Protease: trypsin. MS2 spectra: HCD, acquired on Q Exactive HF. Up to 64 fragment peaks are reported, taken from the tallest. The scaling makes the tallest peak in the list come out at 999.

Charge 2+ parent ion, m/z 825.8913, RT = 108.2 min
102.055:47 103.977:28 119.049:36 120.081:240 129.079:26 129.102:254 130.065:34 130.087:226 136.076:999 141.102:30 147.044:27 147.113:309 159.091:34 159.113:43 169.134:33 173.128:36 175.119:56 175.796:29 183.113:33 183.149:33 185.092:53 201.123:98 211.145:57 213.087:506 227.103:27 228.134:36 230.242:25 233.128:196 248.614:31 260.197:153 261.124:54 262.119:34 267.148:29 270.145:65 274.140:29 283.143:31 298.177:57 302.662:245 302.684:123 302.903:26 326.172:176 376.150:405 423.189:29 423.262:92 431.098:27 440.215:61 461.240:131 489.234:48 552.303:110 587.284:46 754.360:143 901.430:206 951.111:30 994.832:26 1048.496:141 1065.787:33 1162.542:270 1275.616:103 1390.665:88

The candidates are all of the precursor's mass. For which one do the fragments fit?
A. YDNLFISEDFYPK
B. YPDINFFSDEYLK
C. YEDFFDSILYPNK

Answer: B
The counts of b and y ions that match are 1 for A, 13 for B and 1 for C.

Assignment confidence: 99%
Explained peaks:
  102.06 immonium E
  120.08 immonium F
  129.10 y1-H2O
  130.09 y1-NH3
  136.08 immonium Y
  147.11 y1
  185.09 int. PD-CO
  213.09 int. PD
  228.13 int. IN
  233.13 a2
  260.20 y2
  261.12 b2
  262.12 int. NF
  326.17 int. PDI
  376.15 b3
  423.26 y3
  440.22 int. PDIN
  461.24 a4
  489.23 b4
  552.30 y4
  587.28 int. PDINF
  754.36 y6
  901.43 y7
  1048.50 y8
  1162.54 y9
  1275.62 y10
  1390.67 y11